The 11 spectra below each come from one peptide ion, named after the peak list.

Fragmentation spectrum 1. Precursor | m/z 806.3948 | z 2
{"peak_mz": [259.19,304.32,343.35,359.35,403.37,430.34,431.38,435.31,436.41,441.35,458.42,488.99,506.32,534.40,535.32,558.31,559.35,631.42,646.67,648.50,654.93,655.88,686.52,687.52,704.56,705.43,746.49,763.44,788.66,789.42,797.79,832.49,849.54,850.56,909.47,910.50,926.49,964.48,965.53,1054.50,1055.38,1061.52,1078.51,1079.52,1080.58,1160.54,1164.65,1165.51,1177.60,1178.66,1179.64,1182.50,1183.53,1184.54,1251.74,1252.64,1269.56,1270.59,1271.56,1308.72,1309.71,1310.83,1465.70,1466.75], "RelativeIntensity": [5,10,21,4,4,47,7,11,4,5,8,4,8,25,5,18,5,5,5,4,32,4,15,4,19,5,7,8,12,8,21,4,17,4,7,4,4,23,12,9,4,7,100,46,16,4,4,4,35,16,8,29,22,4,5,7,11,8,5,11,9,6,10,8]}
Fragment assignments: y3 +PVK at 343.35; y4 +S at 430.34; y5 +Q at 558.31; y6 +Q at 686.52; y7 +Y at 849.54; y8 +D at 964.48; y9 +N at 1078.51; y10 +V at 1177.60; y11 +M at 1308.72; y11++ at 654.93; y12++ +V at 704.56; b3 +GFV at 304.32; b4 +M at 435.31; b5 +V at 534.40; b6 +N at 648.50; b7 +D at 763.44; b8 +Y at 926.49; b9 +Q at 1054.50; b10 +Q at 1182.50; b11 +S at 1269.56; b13 +PV at 1465.70; y7-NH3 at 832.49; y9-NH3 at 1061.52; y10-NH3 at 1160.54; b6-NH3 at 631.42; b7-NH3 at 746.49; b8-NH3 at 909.47; b10-H2O at 1164.65; b10-NH3 at 1165.51; b11-H2O at 1251.74; b11-NH3 at 1252.64; a5 at 506.32; prec-H2O++ at 797.79; y4 M+1 at 431.38; b4 M+1 at 436.41; b5 M+1 at 535.32; y5 M+1 at 559.35; y6 M+1 at 687.52; y7 M+1 at 850.56; b8-NH3 M+1 at 910.50; y8 M+1 at 965.53; b9 M+1 at 1055.38; y9 M+1 at 1079.52; y10 M+1 at 1178.66; b10 M+1 at 1183.53; b11 M+1 at 1270.59; y11 M+1 at 1309.71; b13 M+1 at 1466.75
Match: GFVMVNDYQQSPVK (0.99)
Modified residues: none
Share of listed intensity explained: 87%
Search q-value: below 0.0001

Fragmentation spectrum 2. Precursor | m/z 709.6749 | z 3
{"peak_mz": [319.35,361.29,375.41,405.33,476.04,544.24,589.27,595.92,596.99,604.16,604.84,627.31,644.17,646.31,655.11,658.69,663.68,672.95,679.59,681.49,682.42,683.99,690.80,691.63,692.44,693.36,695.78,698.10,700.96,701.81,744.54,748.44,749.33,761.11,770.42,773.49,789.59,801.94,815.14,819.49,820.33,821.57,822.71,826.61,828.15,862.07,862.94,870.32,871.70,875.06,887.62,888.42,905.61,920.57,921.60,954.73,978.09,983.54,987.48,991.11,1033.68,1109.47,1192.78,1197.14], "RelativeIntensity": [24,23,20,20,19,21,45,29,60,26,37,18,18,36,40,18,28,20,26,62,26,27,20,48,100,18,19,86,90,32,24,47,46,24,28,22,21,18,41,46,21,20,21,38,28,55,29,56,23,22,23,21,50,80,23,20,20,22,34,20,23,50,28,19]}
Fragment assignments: y4 at 405.33; y7 +DDI at 748.44; y8 +A at 819.49; y9 +T at 920.57; y13++ at 683.99; y16++ +LGD at 826.61; y17++ +S at 870.32; b6 at 589.27; b7 +G at 646.31; b13++ at 655.11; b14++ +A at 690.80; b17++ +DDI at 862.07; b18++ +S at 905.61; b20++ +NG at 991.11; b14-H2O++ at 681.49; a4 at 361.29; y8 M+1 at 820.33; y9 M+1 at 921.60
Match: SSDVSLGDAYIVTADDISNGK (0.90)
Modified residues: none
Share of listed intensity explained: 33%
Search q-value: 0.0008

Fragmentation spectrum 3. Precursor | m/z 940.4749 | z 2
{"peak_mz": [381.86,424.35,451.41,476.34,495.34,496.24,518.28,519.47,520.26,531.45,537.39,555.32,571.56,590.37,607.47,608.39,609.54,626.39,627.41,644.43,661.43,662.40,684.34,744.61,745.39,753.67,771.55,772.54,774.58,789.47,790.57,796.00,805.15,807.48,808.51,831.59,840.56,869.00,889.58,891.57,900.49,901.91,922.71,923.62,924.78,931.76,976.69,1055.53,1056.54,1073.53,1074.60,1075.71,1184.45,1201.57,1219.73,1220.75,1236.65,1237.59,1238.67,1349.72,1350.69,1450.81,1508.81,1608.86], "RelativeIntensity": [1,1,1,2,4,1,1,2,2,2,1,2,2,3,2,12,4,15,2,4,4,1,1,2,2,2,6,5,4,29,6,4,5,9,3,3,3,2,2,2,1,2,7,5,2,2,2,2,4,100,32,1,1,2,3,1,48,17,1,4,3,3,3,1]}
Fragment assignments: y4 at 476.34; y5 +N at 590.37; y6 +A at 661.43; y7 +I at 774.58; y10 +PSD at 1073.53; y11 +Y at 1236.65; y12 +L at 1349.72; y13 +T at 1450.81; y15++ +TG at 805.15; y16++ +A at 840.56; b7 at 644.43; b8 +Y at 807.48; b12 at 1219.73; y10-H2O at 1055.53; y10-NH3 at 1056.54; y14-H2O++ at 745.39; y15-H2O++ at 796.00; y16-H2O++ at 831.59; b7-H2O at 626.39; b8-H2O at 789.47; b7-H2O M+1 at 627.41; y6 M+1 at 662.40; b8-H2O M+1 at 790.57; b8 M+1 at 808.51; y10 M+1 at 1074.60; b12 M+1 at 1220.75; y11 M+1 at 1237.59; y12 M+1 at 1350.69
Match: SLATGTLYPSDIANSNQK (0.99)
Modified residues: none
Share of listed intensity explained: 78%
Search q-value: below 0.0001

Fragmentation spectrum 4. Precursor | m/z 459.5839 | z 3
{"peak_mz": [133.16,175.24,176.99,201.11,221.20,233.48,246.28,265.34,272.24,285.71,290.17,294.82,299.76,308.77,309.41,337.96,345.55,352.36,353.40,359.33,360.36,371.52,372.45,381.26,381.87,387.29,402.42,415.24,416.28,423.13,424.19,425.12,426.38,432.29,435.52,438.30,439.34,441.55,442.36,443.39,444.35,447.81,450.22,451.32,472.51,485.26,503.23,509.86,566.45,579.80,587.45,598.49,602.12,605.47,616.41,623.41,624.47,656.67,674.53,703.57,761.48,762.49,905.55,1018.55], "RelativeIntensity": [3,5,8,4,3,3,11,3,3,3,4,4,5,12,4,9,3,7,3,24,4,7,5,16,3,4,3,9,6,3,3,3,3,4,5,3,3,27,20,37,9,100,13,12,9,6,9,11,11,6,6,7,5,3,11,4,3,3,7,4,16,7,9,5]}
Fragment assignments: y1 +R at 175.24; y2 +A at 246.28; y3 +L at 359.33; y4 +L at 472.51; y5 +D at 587.45; y6 +S at 674.53; y6++ at 337.96; y7 +S at 761.48; y7++ at 381.26; b4 at 402.42; b5 +T at 503.23; b6 +L at 616.41; b6++ at 308.77; b7 +S at 703.57; b7++ at 352.36; b9 +SD at 905.55; b10 +L at 1018.55; b10++ at 509.86; b11++ +L at 566.45; b6-H2O++ at 299.76; y3 M+1 at 360.36; y7 M+1 at 762.49
Match: LSSNTLSSDLLAR (0.99)
Modified residues: none
Share of listed intensity explained: 35%
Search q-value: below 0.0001

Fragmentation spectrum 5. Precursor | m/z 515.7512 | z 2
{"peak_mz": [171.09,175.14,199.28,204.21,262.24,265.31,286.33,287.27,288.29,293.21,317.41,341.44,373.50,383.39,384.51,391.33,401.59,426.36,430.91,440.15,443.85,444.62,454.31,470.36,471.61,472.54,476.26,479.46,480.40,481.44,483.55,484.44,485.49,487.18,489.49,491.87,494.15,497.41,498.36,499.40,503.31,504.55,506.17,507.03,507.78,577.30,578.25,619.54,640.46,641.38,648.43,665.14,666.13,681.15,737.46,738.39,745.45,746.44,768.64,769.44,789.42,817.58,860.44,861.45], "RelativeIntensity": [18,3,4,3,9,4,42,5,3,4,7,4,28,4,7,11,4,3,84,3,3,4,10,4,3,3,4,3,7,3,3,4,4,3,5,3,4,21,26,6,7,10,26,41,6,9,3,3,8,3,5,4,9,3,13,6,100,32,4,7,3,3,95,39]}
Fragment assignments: y1 +R at 175.14; y2 +S at 262.24; y3 +E at 391.33; y4 +W at 577.30; y5 +A at 648.43; y6 +P at 745.45; y6++ at 373.50; y7 +D at 860.44; y7++ at 430.91; b2 +AV at 171.09; b3 +D at 286.33; b4 +P at 383.39; b5 +A at 454.31; b6 +W at 640.46; b7 +E at 769.44; a5 at 426.36; prec-H2O++ at 507.03; y4 M+1 at 578.25; b6 M+1 at 641.38; y6 M+1 at 746.44; y7 M+1 at 861.45
Match: AVDPAWESR (0.99)
Modified residues: none
Share of listed intensity explained: 69%
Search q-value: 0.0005

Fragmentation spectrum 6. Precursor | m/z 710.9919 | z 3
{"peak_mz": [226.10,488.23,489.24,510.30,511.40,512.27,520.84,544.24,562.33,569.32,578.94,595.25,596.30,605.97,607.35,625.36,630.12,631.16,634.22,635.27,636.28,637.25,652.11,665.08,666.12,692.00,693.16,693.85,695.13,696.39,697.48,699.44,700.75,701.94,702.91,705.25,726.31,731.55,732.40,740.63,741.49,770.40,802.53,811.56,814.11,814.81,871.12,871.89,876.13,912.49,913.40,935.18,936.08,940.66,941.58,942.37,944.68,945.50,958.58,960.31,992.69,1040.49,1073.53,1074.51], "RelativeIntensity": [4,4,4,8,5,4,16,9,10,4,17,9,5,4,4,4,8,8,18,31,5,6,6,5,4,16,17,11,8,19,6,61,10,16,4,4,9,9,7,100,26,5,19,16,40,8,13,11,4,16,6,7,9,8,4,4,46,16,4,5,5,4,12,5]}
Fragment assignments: y4 at 510.30; y5 +D at 625.36; y6 +A at 696.39; y8 +TD at 912.49; y9 +K at 1040.49; y9++ at 520.84; y12++ +NID at 692.00; y13++ +P at 740.63; y14++ +F at 814.11; y15++ +N at 871.12; y16++ +F at 944.68; y5-H2O at 607.35; b2-H2O at 226.10; b8-H2O at 958.58; b9-H2O at 1073.53; b14-H2O++ at 802.53; y11++ or b5-NH3 at 635.27; y13-H2O++ or b6-H2O at 731.55; y7 or b14++ at 811.56; y6 M+1 at 697.48; y8 M+1 at 913.40; b9-H2O M+1 at 1074.51
Match: QDFNFPNIDKTDADFESK (0.99)
Modified residues: none
Share of listed intensity explained: 50%
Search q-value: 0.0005

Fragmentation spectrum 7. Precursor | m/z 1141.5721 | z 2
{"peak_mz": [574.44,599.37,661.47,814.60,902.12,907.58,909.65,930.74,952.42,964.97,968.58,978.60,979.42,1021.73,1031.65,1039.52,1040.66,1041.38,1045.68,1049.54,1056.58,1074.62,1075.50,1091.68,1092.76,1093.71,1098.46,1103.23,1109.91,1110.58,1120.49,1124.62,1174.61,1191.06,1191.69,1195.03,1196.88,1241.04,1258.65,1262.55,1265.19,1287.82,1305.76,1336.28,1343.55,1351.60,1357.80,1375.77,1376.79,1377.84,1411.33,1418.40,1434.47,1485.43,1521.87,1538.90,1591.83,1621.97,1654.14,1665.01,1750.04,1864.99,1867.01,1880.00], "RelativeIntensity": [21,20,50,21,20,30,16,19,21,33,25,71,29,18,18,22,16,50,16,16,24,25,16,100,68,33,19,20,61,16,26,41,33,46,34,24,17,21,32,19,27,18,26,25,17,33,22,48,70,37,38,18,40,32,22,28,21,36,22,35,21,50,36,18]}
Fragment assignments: y6 at 574.44; y7 +S at 661.47; y10 +AM(ox)V at 978.60; y11 +L at 1091.68; y12 +V at 1191.06; y15 +YGQ at 1538.90; b11 at 1191.69; b15 at 1621.97; b18 +SGV at 1864.99; y15-NH3 at 1521.87; y17-H2O at 1750.04; b12-NH3 at 1287.82; y9 or b8 at 907.58; b10-H2O or y11-NH3 at 1074.62; b13-H2O or y14-H2O at 1357.80; y14 or b13 at 1375.77; y10 M+1 at 979.42; y11 M+1 at 1092.76
Match: VTQDADNYGQVLAM(ox)VSGVGTIK (0.90)
Modified residues: oxidation on M14
Share of listed intensity explained: 37%
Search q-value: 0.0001

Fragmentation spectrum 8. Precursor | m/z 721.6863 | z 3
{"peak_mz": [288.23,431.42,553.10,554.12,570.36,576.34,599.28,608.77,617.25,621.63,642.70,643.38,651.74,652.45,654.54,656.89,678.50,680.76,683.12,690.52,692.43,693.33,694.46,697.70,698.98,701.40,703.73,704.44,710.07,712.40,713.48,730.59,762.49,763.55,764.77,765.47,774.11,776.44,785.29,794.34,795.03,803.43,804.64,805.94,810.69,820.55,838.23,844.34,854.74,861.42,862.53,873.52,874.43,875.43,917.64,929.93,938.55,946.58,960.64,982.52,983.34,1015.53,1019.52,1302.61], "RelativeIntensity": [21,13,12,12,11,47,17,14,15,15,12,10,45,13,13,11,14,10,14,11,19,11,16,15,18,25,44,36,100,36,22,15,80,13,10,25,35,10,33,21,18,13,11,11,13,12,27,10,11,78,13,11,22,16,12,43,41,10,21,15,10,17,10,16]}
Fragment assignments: y5 at 576.34; y6 +W at 762.49; y7 +V at 861.42; y7++ at 431.42; y8 +V at 960.64; y13++ at 730.59; y14++ +S at 774.11; y17++ +TDI at 938.55; b2 +TW at 288.23; b5 +TDI at 617.25; b6 +S at 704.44; b7 +V at 803.43; b8 +A at 874.43; b12 at 1302.61; b12++ at 651.74; b13++ +V at 701.40; b14++ +W at 794.34; b15++ +S at 838.23; b5-H2O at 599.28; y6 M+1 at 763.55; y7 M+1 at 862.53; b8 M+1 at 875.43
Match: TWTDISVANTNVVWSNNNK (0.99)
Modified residues: none
Share of listed intensity explained: 46%
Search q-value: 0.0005

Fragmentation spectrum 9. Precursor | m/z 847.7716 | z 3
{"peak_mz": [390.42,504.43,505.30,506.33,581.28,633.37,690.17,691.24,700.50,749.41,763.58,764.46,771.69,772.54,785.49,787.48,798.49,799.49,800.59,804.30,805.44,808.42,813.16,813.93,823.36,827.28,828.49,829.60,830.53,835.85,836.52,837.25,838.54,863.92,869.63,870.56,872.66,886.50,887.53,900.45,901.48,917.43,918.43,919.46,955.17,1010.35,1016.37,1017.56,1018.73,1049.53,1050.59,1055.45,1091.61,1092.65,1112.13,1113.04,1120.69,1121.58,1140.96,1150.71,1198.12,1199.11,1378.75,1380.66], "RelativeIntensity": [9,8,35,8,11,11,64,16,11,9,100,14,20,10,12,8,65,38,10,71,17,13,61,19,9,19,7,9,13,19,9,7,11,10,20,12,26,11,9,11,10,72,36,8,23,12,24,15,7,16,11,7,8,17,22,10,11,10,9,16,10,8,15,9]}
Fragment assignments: y5 at 504.43; y6 +E at 633.37; y8 +NG at 804.30; y9 +I at 917.43; y10 +V at 1016.37; y17++ at 872.66; b5 at 505.30; b8 +PPV at 798.49; b11 +PPV at 1091.61; b14 +TEG at 1378.75; b15++ +F at 763.58; b16++ +V at 813.16; b17++ +I at 869.63; b19++ +NG at 955.17; b22++ +ENA at 1112.13; b24++ +GD at 1198.12; y9-NH3 at 900.45; y7 or b14++ at 690.17; b5 M+1 at 506.33; b8 M+1 at 799.49; y8 M+1 at 805.44; y9 M+1 at 918.43; y10 M+1 at 1017.56
Match: NPPPVPPVPPVTEGFVINGENAGDK (0.90)
Modified residues: none
Share of listed intensity explained: 62%
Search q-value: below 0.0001

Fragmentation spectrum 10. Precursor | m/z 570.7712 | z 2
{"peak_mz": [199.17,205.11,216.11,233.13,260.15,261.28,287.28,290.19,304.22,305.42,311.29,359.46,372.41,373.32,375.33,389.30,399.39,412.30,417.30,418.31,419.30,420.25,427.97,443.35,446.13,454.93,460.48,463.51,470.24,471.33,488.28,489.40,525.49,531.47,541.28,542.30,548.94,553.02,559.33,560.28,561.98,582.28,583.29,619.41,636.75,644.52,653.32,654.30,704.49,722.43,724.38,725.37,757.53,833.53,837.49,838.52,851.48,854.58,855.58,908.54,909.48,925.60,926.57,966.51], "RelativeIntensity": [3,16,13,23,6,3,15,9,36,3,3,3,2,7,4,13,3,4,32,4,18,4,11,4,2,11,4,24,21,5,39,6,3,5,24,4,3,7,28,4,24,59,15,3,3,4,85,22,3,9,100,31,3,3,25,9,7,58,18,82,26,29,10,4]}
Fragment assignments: y2 +DR at 290.19; y4 +YE at 582.28; y5 +A at 653.32; y6 +A at 724.38; y7 +L at 837.49; y8 +A at 908.54; y8++ at 454.93; b2 +TM at 233.13; b3 +A at 304.22; b4 +L at 417.30; b5 +A at 488.28; b6 +A at 559.33; b7 +Y at 722.43; b8 +E at 851.48; b9 +D at 966.51; b2-NH3 at 216.11; b4-H2O at 399.39; b5-H2O at 470.24; b6-H2O at 541.28; b7-H2O at 704.49; b8-H2O at 833.53; a2 at 205.11; a4 at 389.30; y3 or y7++ at 419.30; prec-H2O++ at 561.98; b4 M+1 at 418.31; b5-H2O M+1 at 471.33; b5 M+1 at 489.40; b6-H2O M+1 at 542.30; b6 M+1 at 560.28; y4 M+1 at 583.29; y5 M+1 at 654.30; y6 M+1 at 725.37; y7 M+1 at 838.52; y8 M+1 at 909.48
Match: TMALAAYEDR (0.99)
Modified residues: none
Share of listed intensity explained: 77%
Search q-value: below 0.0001

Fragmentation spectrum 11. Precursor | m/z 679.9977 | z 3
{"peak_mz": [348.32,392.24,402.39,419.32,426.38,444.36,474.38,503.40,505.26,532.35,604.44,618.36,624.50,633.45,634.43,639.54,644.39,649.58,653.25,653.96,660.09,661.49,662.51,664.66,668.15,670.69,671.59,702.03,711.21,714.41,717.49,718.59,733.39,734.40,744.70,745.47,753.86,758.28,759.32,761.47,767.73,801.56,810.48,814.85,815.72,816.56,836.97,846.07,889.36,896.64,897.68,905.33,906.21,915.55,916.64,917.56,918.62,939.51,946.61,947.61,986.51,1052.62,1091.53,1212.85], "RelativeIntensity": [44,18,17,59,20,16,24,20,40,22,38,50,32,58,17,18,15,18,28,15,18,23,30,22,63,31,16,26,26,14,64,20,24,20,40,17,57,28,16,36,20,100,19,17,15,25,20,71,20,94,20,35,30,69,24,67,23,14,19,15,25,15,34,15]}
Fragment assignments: y3 +SNK at 348.32; y4 +A at 419.32; y5 +L at 532.35; y6 +T at 633.45; y7 +Q at 761.47; y8++ +W at 474.38; y12++ at 653.25; y13++ +D at 711.21; y14++ +L at 767.73; y16++ +YI at 905.33; b3 +VEY at 392.24; b4 +I at 505.26; b5 +L at 618.36; b6 +D at 733.39; b10 at 1091.53; b11++ +W at 639.54; b13++ +QT at 753.86; b14++ +L at 810.48; b15++ +A at 846.07; b17++ +SN at 946.61; y13-H2O++ at 702.03; b14-H2O++ at 801.56; b15-H2O++ at 836.97; y6 M+1 at 634.43
Match: VEYILDGGDEWQTLASNK (0.99)
Modified residues: none
Share of listed intensity explained: 44%
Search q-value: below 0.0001

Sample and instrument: The study covers Bathymodiolus thermophilus and Bathymodiolus azoricus. Enzyme used for proteolysis: trypsin. Fragment m/z values are accurate only to about 0.5.